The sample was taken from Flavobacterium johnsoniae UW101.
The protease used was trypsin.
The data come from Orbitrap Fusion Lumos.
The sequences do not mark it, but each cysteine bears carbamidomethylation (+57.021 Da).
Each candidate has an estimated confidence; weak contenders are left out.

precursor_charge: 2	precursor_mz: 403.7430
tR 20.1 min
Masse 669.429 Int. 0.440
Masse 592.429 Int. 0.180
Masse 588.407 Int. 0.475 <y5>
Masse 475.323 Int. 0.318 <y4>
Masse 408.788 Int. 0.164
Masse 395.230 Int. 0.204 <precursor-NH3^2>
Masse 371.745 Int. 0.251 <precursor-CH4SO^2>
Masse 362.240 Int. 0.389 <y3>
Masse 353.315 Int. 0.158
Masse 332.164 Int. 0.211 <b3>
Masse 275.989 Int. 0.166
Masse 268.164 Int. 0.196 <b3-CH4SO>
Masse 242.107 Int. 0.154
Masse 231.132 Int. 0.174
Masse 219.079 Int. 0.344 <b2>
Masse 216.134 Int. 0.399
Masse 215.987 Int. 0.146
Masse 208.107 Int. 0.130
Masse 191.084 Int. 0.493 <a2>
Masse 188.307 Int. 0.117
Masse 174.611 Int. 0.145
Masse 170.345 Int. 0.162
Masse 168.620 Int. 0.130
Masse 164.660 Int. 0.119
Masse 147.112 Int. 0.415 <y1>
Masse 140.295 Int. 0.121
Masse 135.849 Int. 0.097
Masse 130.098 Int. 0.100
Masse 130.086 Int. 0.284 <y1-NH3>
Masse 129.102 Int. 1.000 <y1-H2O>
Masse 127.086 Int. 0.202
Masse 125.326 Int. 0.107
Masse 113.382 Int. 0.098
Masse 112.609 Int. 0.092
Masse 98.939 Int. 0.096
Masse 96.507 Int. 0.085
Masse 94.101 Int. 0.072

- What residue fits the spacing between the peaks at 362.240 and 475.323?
  The peaks are 113.083 apart, matching leucine or isoleucine (L/I) with residue mass 113.084.

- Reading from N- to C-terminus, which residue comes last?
  K, lysine.

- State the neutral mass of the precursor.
  The neutral mass is 805.471 Da, from (m/z − 1.00728) × 2.

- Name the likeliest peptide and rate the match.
  M[Oxidation]ALLSKK (0.95)